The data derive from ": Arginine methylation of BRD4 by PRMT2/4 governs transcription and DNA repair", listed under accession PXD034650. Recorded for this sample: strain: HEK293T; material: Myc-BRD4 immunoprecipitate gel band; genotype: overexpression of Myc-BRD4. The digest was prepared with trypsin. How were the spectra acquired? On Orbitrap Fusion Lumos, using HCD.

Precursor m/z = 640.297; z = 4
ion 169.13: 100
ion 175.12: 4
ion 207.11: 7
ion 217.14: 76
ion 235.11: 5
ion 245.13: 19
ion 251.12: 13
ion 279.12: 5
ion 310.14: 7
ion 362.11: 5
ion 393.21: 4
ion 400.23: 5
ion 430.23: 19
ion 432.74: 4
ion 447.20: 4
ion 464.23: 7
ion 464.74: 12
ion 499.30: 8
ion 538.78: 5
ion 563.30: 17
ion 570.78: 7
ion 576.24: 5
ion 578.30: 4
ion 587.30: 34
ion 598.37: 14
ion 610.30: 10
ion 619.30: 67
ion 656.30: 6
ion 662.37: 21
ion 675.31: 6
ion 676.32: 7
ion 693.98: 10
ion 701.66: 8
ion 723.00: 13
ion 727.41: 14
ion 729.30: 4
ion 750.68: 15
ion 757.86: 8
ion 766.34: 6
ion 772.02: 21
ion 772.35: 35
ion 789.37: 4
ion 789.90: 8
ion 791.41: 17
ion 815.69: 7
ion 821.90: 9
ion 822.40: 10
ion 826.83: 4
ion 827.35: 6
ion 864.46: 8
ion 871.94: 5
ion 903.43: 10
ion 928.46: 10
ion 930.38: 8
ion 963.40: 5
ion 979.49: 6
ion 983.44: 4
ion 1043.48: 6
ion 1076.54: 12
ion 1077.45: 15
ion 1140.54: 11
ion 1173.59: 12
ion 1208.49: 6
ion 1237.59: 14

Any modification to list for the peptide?
Yes, the following: carbamidomethylation on C6 and oxidation on M19.

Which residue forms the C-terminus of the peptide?
R (arginine).

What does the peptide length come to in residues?
The peptide has 21 residues.

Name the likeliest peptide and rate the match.
#1 LMFSNC[+57.0215]YKYNPPDHEVVAM[+15.9949]AR (confident, 99%)

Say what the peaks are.
217.14  a2
619.30  y11^2
772.35  y19^3 isotope
587.30  y11-64^2
772.02  y19^3
662.37  y6
245.13  b2
791.41  y7
563.30  y5
1237.59  y11
598.37  y6-64
727.41  y7-64
251.12  internal-MF-28
723.00  y18^3
464.74  y8^2
1076.54  y10-64
1173.59  y11-64
1140.54  y10
610.30  y11-18^2
822.40  y14^2 isotope
903.43  y15^2
928.46  y8
693.98  y17^3
821.90  y14^2
499.30  y5-64
864.46  y8-64
757.86  y13^2
789.90  y14-64^2
464.23  y4
570.78  y10^2
676.32  y12^2
815.69  y20^3
207.11  internal-FS-28
310.14  internal-PPD
979.49  y9-64
675.31  internal-PPDHEV
235.11  internal-FS
362.11  internal-SNC[+57.0215]
400.23  y4-64
279.12  internal-MF
576.24  internal-PPDHE
538.78  y10-64^2
983.44  y16^2
447.20  y4-17
175.12  y1
432.74  y8-64^2